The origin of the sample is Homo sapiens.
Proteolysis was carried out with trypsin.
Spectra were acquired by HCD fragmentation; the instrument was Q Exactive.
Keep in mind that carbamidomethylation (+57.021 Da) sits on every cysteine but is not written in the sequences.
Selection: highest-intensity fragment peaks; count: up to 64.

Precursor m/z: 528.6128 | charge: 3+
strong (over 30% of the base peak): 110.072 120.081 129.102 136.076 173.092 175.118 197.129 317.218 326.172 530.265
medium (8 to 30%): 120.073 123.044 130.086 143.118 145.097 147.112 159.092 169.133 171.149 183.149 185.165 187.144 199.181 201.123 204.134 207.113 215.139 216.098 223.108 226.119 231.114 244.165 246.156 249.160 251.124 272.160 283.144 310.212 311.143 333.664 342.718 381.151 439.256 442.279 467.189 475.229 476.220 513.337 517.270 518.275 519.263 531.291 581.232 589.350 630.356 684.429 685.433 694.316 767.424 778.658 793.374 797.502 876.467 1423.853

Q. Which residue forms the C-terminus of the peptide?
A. K, that is, lysine.

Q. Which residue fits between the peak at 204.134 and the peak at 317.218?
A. A residue mass of 113.084, that of leucine or isoleucine (L/I), matches the observed gap of 113.084.

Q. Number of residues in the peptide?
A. Number of residues: 14.

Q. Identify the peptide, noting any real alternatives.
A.
1) AEEHNIVFMPVIGK | 99%

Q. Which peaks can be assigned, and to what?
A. y1 +K 147.112, y2 +G 204.134, y3 +I 317.218, y5 +PV 513.337, b4 467.189, b5 +N 581.232, b6 +I 694.316, y1-H2O 129.102, y1-NH3 130.086, a2 173.092, int PVI 310.212, int EHN 381.151, H immonium 110.072, F immonium 120.081

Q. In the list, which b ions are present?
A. b4, b5 and b6.

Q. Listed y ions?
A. y1, y2, y3 and y5.